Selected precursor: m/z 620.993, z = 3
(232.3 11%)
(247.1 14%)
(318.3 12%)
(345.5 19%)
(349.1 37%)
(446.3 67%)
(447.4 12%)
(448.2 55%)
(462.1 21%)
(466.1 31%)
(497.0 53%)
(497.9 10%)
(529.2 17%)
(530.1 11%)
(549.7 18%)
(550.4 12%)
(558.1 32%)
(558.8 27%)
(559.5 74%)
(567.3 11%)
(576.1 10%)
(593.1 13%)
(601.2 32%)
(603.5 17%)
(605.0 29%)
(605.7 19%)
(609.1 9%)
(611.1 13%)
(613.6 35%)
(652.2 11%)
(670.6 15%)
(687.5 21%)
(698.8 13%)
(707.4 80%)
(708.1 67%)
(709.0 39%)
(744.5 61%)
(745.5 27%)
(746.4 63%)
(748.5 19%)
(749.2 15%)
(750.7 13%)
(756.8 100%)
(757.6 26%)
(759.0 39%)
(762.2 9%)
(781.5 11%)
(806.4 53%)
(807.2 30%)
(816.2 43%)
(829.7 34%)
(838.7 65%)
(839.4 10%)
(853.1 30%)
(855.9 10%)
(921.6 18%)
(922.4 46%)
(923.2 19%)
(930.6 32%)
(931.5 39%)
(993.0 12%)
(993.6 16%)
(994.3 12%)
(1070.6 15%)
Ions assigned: 232.3 y2+ | 446.3 y4+ | 687.5 y6+ | 744.5 y7+ | 930.6 y8+ | 558.1 y10++ | 707.4 y13++ | 756.8 y14++ | 838.7 y15++ | 349.1 b3+ | 448.2 b4+ | 746.4 b7+ | 931.5 b9+ | 652.2 b12++ | 759.0 b14++ | 550.4 b10-H2O++ | 466.1 y8++ or b9++ | 559.5 b10++ or y5+ | 447.4 y4+ isotope | 745.5 y7+ isotope
Likeliest peptide: NAYVGLQGQWGQLTLGR
ID confidence: 99%
Alternatives: none close
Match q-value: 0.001
Neutral mass: 1859.957 Da
Residues the ladder does not order: N1-A2, G5-Q7, G8-Q9, G16-R17

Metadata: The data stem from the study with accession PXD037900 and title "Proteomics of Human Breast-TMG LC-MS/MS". The sample: organism: Homo sapiens; material: decellularized breast tissue extracellular matrix; method: nanoLC-MS/MS, LTQ-Orbitrap Elite. The protein sample was treated with trypsin for digestion. Note that fragmentation was by CID. Low-resolution MS/MS; allow 0.5 m/z on fragment masses.